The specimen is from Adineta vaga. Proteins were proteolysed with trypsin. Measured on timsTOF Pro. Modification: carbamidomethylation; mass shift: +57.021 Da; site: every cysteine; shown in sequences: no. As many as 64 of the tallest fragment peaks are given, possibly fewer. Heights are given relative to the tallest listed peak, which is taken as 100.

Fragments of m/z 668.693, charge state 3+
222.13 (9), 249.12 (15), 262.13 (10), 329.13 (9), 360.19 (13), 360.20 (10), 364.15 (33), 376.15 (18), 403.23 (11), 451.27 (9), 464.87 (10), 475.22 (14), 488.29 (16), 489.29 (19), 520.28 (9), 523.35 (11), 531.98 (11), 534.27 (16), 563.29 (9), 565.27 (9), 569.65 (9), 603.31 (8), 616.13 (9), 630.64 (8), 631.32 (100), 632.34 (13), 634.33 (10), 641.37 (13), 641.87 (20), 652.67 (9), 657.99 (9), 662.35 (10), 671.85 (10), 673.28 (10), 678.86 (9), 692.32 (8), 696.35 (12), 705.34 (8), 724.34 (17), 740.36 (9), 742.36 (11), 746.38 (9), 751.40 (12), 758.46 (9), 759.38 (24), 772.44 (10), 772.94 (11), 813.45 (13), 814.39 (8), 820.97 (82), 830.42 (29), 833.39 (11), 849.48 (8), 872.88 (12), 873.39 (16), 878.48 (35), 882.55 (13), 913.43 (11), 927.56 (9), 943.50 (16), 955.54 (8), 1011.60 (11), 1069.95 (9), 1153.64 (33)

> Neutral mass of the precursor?
The calculation (m/z − 1.00728) × 3 returns 2003.057 Da.

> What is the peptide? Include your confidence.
{"TFDPYVKPLLAQPMDLR": "99%"}

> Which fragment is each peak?
249.12 b2; 360.19 int PYV; 364.15 b3; 376.15 int DPY; 403.23 y3; 475.22 int DPYV; 488.29 int PYVK; 534.27 y4; 631.32 y5; 641.37 y11^2; 641.87 y11^2 isotope; 678.86 b12-17^2; 742.36 y6-17; 759.38 y6; 772.44 y13^2; 772.94 y13^2 isotope; 820.97 y14^2; 830.42 y7; 878.48 y15^2; 943.50 y8; 1153.64 y10